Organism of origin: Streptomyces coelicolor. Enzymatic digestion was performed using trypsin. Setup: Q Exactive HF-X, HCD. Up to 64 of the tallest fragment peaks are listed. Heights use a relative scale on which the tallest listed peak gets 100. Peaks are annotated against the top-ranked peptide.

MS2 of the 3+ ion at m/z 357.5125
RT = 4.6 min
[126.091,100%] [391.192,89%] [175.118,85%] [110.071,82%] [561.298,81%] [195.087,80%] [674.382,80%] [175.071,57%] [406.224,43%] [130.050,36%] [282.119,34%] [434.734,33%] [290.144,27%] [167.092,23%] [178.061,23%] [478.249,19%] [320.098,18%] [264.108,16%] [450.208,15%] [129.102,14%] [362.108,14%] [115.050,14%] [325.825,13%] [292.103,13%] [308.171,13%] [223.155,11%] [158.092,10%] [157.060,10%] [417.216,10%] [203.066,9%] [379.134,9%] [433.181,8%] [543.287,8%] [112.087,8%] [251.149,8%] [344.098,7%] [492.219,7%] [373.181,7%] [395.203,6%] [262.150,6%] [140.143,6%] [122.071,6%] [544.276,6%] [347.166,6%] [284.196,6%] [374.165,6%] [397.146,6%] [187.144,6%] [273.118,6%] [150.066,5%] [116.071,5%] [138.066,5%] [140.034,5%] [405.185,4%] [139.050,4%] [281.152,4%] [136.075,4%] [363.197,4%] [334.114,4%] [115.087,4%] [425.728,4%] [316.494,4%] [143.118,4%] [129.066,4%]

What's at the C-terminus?
Arginine, R.

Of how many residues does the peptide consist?
9 residues in total.

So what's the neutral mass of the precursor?
Taking the proton mass 1.00728 off the m/z and then multiplying by 3 gives 1069.516 Da.

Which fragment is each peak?
y1 +R at 175.118; y2 +D at 290.144; y3 +T at 391.192; y4 +K[+42.0106] at 561.298; y4++ at 281.152; y5 +I at 674.382; y6++ +H at 406.224; y7++ +G at 434.734; y8++ +S at 478.249; b2 +DS at 203.066; b4 +GH at 397.146; y1-NH3 at 158.092; y2-NH3 at 273.118; y3-H2O at 373.181; y3-NH3 at 374.165; y4-H2O at 543.287; y4-NH3 at 544.276; y7-H2O++ at 425.728; b4-H2O at 379.134; b5-H2O at 492.219; a2 at 175.071; GH-CO internal at 167.092; GH internal at 195.087; HI-CO internal at 223.155; HI internal at 251.149; SGH-H2O internal at 264.108; SGH internal at 282.119; IK[+42.0106] internal at 284.196; GHI internal at 308.171; SGHI internal at 395.203; imm(H) at 110.071; imm(R-NH3) at 112.087; imm(K(ac)-NH3) at 126.091; imm(K(ac)) at 143.118

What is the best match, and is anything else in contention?
DSGHIK[+42.0106]TDR
Match confidence: 0.99
Competing matches: none close

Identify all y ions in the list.
y1, y2, y3, y4, y5, y6, y7 and y8.

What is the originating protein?
Oxidoreductase (SCO4919, Q9EWF0), residues 297 to 305.

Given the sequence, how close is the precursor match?
Error +0.4 ppm vs. calculated m/z 357.5124.

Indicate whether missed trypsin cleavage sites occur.
No, none.